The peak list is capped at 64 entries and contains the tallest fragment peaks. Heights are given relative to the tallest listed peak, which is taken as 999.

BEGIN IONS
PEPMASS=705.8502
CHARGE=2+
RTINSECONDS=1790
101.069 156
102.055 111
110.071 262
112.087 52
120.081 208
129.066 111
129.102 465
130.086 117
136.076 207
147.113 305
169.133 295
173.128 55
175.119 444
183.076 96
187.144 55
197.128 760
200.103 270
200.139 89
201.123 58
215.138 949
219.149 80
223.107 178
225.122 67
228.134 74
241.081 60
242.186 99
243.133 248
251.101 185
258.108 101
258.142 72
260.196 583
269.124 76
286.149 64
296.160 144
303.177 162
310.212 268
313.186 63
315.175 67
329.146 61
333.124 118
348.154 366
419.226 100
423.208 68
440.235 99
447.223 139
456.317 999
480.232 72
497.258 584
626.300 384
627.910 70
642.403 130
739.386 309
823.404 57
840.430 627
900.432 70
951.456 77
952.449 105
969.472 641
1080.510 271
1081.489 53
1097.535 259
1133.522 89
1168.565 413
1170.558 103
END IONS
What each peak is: 175.119: y(1) +R | 303.177: y(2) +Q | 440.235: y(3) +H | 497.258: y(4) +G | 626.300: y(5) +E | 739.386: y(6) +L | 840.430: y(7) +T | 969.472: y(8) +E | 1097.535: y(9) +Q | 1168.565: y(10) +A | 243.133: b(2) +EI | 286.149: y(2)-NH3 | 423.208: y(3)-NH3 | 480.232: y(4)-NH3 | 823.404: y(7)-NH3 | 951.456: y(8)-H2O | 952.449: y(8)-NH3 | 1080.510: y(9)-NH3 | 225.122: b(2)-H2O | 296.160: b(3)-H2O | 102.055: a(1) | 215.138: a(2) | 200.103: internal AQ | 258.108: internal QE | 313.186: internal IAQ | 329.146: internal AQE | 101.069: imm(Q) | 110.071: imm(H) | 112.087: imm(R-NH3)
Suggested sequence: EIAQETLEGHQR 0.99
Calculated monoisotopic mass: 1409.6899 Da | Mass error: -2.9 ppm | Share of listed intensity explained: 51% | Bond coverage: 10 of 11 | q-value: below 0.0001 | Order taken from the database: E1-I2

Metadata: Sample from Schistosoma mansoni. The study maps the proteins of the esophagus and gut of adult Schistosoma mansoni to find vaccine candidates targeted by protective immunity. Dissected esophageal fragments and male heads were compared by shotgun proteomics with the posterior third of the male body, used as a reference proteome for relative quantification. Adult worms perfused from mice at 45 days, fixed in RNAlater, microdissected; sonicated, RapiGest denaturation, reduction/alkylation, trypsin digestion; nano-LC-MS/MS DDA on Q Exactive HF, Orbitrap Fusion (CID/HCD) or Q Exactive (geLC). Conditions of this sample: material: male posterior third (back end); time: adult, 45 days after mouse infection; sex: male. The protease here was trypsin.